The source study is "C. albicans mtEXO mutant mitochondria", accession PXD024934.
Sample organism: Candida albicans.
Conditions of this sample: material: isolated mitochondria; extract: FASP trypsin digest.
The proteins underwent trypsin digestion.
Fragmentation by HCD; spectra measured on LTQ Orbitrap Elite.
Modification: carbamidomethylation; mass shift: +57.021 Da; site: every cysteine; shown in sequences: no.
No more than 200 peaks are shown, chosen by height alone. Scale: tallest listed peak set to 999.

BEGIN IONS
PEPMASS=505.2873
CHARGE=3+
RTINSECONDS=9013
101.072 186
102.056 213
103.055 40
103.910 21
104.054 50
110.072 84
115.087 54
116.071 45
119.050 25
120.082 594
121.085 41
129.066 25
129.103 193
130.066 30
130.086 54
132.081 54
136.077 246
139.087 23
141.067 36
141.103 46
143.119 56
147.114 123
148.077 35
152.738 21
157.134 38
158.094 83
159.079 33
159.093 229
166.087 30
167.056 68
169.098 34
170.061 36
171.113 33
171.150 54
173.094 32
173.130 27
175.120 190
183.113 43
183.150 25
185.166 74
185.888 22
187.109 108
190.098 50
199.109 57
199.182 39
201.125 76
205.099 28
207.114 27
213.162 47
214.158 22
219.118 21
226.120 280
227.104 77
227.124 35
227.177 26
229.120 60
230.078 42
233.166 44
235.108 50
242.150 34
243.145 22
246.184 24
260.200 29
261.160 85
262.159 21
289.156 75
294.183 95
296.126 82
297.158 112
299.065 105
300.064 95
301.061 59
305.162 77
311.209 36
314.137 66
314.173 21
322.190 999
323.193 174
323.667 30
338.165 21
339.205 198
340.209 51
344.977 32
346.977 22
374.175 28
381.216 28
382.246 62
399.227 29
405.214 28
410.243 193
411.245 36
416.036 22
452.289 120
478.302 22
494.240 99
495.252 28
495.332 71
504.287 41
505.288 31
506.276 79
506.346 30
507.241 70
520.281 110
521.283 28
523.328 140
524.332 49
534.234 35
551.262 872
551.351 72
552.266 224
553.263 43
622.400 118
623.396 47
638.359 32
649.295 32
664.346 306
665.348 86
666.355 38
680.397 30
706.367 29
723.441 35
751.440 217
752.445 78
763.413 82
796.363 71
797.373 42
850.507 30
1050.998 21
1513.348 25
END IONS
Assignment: APQILVEVLGGDFR
Estimated confidence: 0.99
Competing matches: none close
Chemical formula: C69H112N18O20 | Monoisotopic mass: 1512.8300 Da | Mass error: +6.6 ppm | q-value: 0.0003 | Protein: Lipoyl synthase, mitochondrial (LAB5, P0CH67) | Position in protein: 204-217 | Organism: Candida albicans | Residues the ladder does not order: A1-P2, G11-D12
Peak identities: 101.072 imm Q, 102.056 imm E, 120.082 imm F, 121.085 imm F 13C, 141.103 a2, 143.119 internal LG-CO, 158.094 y1-NH3, 169.098 b2, 171.113 internal LG, 175.120 y1, 185.166 internal LV-CO, 199.182 internal IL-CO, 201.125 internal VE-CO, 213.162 internal LV, 214.158 internal QI-CO, 226.120 internal PQ, 227.124 internal PQ 13C, 227.177 internal IL, 229.120 internal VE, 230.078 internal GGD, 242.150 internal QI, 297.158 b3, 305.162 y2-NH3, 322.190 y2, 323.193 y2 13C, 323.667 y6-H2O^2+, 339.205 internal PQI, 340.209 internal PQI 13C, 382.246 a4, 399.227 internal EVLG, 410.243 b4, 411.245 b4 13C, 452.289 internal PQIL, 494.240 y4, 495.332 a5, 505.288 p^3+, 523.328 b5, 524.332 b5 13C, 534.234 y5-NH3, 551.262 y5, 552.266 y5 13C, 622.400 b6, 664.346 y6, 665.348 y6 13C, 666.355 y6 13C2, 723.441 a7, 751.440 b7, 752.445 b7 13C, 763.413 y7, 850.507 b8